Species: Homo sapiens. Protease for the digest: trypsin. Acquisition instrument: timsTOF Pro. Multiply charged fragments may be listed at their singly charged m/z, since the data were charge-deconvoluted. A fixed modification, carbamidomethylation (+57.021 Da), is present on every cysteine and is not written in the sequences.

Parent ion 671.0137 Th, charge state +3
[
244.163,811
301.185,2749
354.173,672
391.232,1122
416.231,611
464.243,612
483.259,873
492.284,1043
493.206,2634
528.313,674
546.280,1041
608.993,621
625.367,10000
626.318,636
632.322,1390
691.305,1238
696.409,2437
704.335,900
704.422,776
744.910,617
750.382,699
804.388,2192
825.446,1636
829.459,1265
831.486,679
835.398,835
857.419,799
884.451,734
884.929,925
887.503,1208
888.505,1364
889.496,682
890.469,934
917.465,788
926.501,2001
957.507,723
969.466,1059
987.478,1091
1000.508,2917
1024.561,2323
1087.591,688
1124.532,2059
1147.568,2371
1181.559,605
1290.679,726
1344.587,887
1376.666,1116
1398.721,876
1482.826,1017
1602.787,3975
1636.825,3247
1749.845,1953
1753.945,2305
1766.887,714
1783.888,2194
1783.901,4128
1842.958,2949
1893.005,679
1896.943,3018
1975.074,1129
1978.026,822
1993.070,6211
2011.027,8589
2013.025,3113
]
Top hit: VQFHTCTIHGPQLTFPK
Posterior probability: 99%
Elemental formula: C92H139N25O24S
Intensity explained: 35%
Species: Homo sapiens
Observed mass: 2010.019 Da
Assigned peaks: 244.163 = y2+ +PK, 391.232 = y3+ +F, 492.284 = y4+ +T, 887.503 = y8+, 1024.561 = y9+ +H, 1398.721 = y12+ +CTI, 750.382 = y13++ +T, 1636.825 = y14+ +H, 546.280 = y14+++, 1783.901 = y15+ +F, 987.478 = b8+, 1124.532 = b9+ +H, 1181.559 = b10+ +G, 884.451 = b15++, 1766.887 = y15-NH3+, 969.466 = b8-H2O+, 1602.787 = b14-H2O+, 1749.845 = b15-H2O+, 2011.027 = p+, 888.505 = y8+ iso1